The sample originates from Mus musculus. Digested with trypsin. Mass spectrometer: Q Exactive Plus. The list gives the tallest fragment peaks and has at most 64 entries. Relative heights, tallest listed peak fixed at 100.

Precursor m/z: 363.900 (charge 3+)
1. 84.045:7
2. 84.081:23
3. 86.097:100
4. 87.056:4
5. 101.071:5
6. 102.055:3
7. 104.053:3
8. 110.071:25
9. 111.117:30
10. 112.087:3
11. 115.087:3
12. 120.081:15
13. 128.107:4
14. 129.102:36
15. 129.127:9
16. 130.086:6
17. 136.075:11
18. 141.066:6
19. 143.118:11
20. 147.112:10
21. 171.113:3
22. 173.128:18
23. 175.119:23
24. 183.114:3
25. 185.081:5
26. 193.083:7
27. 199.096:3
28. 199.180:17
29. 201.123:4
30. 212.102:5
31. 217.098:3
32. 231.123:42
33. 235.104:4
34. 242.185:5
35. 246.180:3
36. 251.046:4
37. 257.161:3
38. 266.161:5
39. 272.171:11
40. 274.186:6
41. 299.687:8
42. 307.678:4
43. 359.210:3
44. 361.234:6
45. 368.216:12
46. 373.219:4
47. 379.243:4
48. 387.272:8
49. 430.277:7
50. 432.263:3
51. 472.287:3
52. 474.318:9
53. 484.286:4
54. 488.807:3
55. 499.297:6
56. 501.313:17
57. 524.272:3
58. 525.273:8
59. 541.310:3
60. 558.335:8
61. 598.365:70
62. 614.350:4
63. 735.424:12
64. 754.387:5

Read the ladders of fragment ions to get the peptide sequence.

The precursor at m/z 363.900 with charge 3+ has a neutral mass of 1088.678 Da.

The y series is read from the C-terminus and starts from water plus a proton (19.018):
y1 175.119: +156.101 = R
y2 274.186: +99.067 = V
y3 387.272: +113.086 = L/I
y4 501.313: +114.041 = N
y5 598.365: +97.052 = P
y6 735.424: +137.059 = H
Last y -> MH+ (whole peptide): 354.26 = unidentified residues

Reading, N- to C-terminus: [gap 354.26]HPNLVR (unresolved stretches are given as masses). Any L could be I.

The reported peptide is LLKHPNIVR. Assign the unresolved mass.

Gap 354.26 -> LLK (354.263)
The whole peptide comes to 1088.682 Da, against 1088.678 measured.

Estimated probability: 99%
Ions assigned: Imm-K-NH3 (84.081), Imm-L/I (86.097), Imm-N (87.056), Imm-H (110.071), Imm-R-NH3 (112.087), y1 (175.119), a2 (199.180), int. PN (212.102), int. LK (242.185), y2-NH3 (257.161), int. KH (266.161), y2 (274.186), y5++ (299.687), y6++ (368.216), int. LKH (379.243), y3 (387.272), y7++ (432.263), b4-H2O (474.318), y4-NH3 (484.286), y8++ (488.807), y4 (501.313), y5 (598.365), y6 (735.424)